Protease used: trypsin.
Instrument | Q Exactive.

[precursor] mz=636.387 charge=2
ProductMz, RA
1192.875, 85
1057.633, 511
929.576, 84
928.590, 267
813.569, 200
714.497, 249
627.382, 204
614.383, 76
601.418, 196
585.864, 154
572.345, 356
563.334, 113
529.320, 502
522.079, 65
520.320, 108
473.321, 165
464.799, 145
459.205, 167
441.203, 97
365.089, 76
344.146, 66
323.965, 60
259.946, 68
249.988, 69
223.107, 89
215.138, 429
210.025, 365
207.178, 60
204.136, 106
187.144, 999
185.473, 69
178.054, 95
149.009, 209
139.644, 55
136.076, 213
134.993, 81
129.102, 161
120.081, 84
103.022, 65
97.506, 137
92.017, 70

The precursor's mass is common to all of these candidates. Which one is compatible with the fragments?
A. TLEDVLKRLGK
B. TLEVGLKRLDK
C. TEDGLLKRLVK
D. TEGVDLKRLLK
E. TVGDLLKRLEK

Best fit: A

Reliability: near certain
Peak labels:
| m/z | ion |
|---|---|
| 204.136 | y2 |
| 473.321 | y4 |
| 601.418 | y5 |
| 714.497 | y6 |
| 813.569 | y7 |
| 928.590 | y8 |
| 464.799 | y8 2+ |
| 1057.633 | y9 |
| 529.320 | y9 2+ |
| 585.864 | y10 2+ |
| 215.138 | b2 |
| 459.205 | b4 |
| 563.334 | b10 2+ |
| 129.102 | y1-H2O |
| 520.320 | y9-H2O 2+ |
| 441.203 | b4-H2O |
| 187.144 | a2 |
| 627.382 | p-H2O 2+ |
| 344.146 | int. EDV |